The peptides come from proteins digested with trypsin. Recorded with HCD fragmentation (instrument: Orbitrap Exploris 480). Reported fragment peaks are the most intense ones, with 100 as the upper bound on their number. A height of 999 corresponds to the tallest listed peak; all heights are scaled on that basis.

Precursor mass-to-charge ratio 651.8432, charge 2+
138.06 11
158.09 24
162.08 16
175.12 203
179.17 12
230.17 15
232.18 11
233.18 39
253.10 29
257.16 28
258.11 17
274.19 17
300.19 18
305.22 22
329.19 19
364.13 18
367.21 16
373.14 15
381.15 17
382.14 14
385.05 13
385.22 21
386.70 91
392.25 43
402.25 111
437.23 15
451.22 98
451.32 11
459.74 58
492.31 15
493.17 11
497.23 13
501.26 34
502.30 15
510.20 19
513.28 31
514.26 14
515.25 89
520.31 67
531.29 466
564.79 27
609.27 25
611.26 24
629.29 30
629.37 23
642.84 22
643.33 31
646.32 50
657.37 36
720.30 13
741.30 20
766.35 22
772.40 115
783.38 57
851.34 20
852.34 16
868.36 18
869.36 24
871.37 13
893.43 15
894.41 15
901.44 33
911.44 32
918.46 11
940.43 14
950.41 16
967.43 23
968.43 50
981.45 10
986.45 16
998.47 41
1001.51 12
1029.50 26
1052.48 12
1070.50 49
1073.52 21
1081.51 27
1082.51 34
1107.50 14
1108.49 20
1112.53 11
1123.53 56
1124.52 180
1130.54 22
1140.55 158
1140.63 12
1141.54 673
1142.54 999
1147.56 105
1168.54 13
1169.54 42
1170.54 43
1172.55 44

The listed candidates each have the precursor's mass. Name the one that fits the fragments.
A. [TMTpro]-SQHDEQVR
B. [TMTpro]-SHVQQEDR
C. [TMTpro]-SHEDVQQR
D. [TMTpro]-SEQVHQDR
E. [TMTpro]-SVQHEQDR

A ([TMTpro]-SQHDEQVR).

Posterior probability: 0.99
Peak identities: 158.09 -> y(1)-NH3, 175.12 -> y(1), 257.16 -> y(2)-NH3, 274.19 -> y(2), 305.22 -> tag ion, 364.13 -> HDE-H2O internal, 373.14 -> DEQ internal, 381.15 -> QHD internal, 382.14 -> HDE internal, 385.22 -> y(3)-NH3, 386.70 -> b(4)++, 392.25 -> b(1), 402.25 -> y(3), 451.22 -> b(5)++, 492.31 -> a(2), 502.30 -> b(2)-H2O, 510.20 -> QHDE internal, 513.28 -> y(4)-H2O, 514.26 -> y(4)-NH3, 515.25 -> b(6)++, 520.31 -> b(2), 531.29 -> y(4), 564.79 -> b(7)++, 629.29 -> y(5)-NH3, 629.37 -> a(3), 642.84 -> precursor-H2O++, 643.33 -> precursor-NH3++, 646.32 -> y(5), 657.37 -> b(3), 766.35 -> y(6)-NH3, 772.40 -> b(4), 783.38 -> y(6), 893.43 -> y(7)-H2O, 894.41 -> y(7)-NH3, 901.44 -> b(5), 911.44 -> y(7), 1001.51 -> a(6), 1029.50 -> b(6)